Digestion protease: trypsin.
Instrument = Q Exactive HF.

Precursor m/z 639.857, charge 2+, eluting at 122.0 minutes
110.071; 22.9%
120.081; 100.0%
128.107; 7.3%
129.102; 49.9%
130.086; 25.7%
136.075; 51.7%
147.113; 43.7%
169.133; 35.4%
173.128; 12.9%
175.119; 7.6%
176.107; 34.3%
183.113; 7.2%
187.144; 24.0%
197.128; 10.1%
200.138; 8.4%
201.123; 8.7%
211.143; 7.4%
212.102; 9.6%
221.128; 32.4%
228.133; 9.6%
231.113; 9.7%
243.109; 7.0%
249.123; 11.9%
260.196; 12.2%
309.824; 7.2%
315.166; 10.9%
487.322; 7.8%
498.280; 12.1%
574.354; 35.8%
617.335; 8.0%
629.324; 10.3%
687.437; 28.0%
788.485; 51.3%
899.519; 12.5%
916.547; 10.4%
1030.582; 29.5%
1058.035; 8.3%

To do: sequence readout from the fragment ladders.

For the precursor at m/z 639.857 in charge state 2+, the neutral mass is 1277.699 Da.

y series, read from the C-terminus, starting from water plus a proton (19.018):
y1 147.113: +128.095 = K
y2 260.196: +113.083 = L/I
y4 487.322: +227.126 = tentatively A + R, or L/I + N, or Q + V, order unknown
y5 574.354: +87.032 = S
y6 687.437: +113.083 = L/I
y7 788.485: +101.048 = T
y8 916.547: +128.062 = Q
y9 1030.582: +114.035 = N
From the final y ion to the full peptide (MH+): 248.12 = tentatively F + T, order unknown

Together the steps give {248.12}NQTLS{227.126}LK, with each open stretch written as its mass. Mass does not tell L from I, so L stands for either.

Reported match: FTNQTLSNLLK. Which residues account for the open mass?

The gap of 248.12 is FT, calculated 248.116.
The gap of 227.126 is NL, calculated 227.127.
The whole peptide comes to 1277.698 Da, against 1277.699 measured.

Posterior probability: 99%
Ions assigned: 120.08 = imm. F; 129.10 = y1-H2O; 130.09 = y1-NH3; 147.11 = y1; 173.13 = LS-CO internal; 183.11 = LS-H2O internal; 200.14 = NL-CO internal; 201.12 = LS internal; 221.13 = a2; 228.13 = NL internal; 231.11 = b2-H2O; 243.11 = NQ internal; 249.12 = b2; 260.20 = y2; 315.17 = LSN internal; 487.32 = y4; 574.35 = y5; 687.44 = y6; 788.49 = y7; 899.52 = y8-NH3; 916.55 = y8; 1030.58 = y9